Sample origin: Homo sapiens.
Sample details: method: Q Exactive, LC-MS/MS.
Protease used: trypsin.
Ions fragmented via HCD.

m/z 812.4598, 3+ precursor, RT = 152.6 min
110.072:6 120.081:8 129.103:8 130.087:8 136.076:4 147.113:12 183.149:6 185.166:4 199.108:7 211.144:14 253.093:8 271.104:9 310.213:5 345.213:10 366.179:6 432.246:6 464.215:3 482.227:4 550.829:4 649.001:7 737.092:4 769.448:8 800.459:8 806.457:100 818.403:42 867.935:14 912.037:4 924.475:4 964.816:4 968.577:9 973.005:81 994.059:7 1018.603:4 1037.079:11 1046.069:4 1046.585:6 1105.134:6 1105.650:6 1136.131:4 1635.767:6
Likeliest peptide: EPSSVLVQPLRELRSNVVSPTK
Reliability: good, 90%
Other candidates: -
Modifications: none | Formula: C106H183N31O34 | Explained intensity: 50% | Cleavages seen: 8 of 21 | From protein: La-related protein 4 (LARP4, Q71RC2) | Protein's organism: Homo sapiens | Order taken from the database: S3-V5, V7-E12, L13-V18, P20-T21
Peak labels: {"y1-H2O": 129.103, "y1-NH3": 130.087, "y1": 147.113, "int. PL-CO": 183.149, "a2": 199.108, "int. PL": 211.144, "y3": 345.213, "y4": 432.246, "b5-H2O": 482.227, "y10^2": 550.829, "y20^3": 737.092, "y21^3": 769.448, "precursor-H2O^3": 806.457, "y16^2": 912.037, "y17^2": 968.577, "b18-NH3^2": 994.059, "b19-H2O^2": 1037.079, "b19^2": 1046.069, "y20^2": 1105.134, "b21-H2O^2": 1136.131}